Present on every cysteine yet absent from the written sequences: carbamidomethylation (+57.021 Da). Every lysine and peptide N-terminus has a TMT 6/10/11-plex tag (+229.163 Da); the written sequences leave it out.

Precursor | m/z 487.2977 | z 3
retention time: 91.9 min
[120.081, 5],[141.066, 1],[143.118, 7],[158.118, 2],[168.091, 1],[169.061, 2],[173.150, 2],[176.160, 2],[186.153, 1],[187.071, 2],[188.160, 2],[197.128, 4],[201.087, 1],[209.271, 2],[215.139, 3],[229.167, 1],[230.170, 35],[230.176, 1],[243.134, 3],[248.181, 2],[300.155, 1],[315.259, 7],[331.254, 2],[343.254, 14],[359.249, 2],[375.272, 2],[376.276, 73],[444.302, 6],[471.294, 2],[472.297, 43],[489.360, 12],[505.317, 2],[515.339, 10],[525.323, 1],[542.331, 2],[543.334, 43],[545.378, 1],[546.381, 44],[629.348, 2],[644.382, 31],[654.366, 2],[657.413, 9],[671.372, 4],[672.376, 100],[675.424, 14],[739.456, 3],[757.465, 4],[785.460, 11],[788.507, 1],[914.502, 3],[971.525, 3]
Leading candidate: LQ(deam)AEIEGLK (almost certain)
Modifications: deamidation on Q2; Chemical formula: C60[13C]8H116N12[15N]2O20; Theoretical neutral mass: 1458.8699 Da; Precursor mass error: +0.9 ppm; Cleavages seen: 8 of 8; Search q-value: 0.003
Interpreted peaks:
y1: 376.276
y2: 489.360
y3: 546.381
y4: 675.424
y5: 788.507
b1: 343.254
b2: 472.297
b3: 543.334
b4: 672.376
b5: 785.460
b6: 914.502
b7: 971.525
y1-17: 359.249
y4-18: 657.413
b3-18: 525.323
b4-18: 654.366
a1: 315.259
a2: 444.302
a3: 515.339
a4: 644.382
a5: 757.465
internal-EG-18: 169.061
internal-EG: 187.071
internal-Q(deam)A: 201.087
internal-EI-28: 215.139
internal-EI: 243.134
internal-IEG: 300.155
cleaved tag: 230.170

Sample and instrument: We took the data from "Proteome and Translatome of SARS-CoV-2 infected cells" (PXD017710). The sample is from Homo sapiens. Conditions of this sample: run type: fraction series; material: cells; fraction: 3. For digestion, trypsin was used. MS/MS on Q Exactive HF, fragmentation by HCD.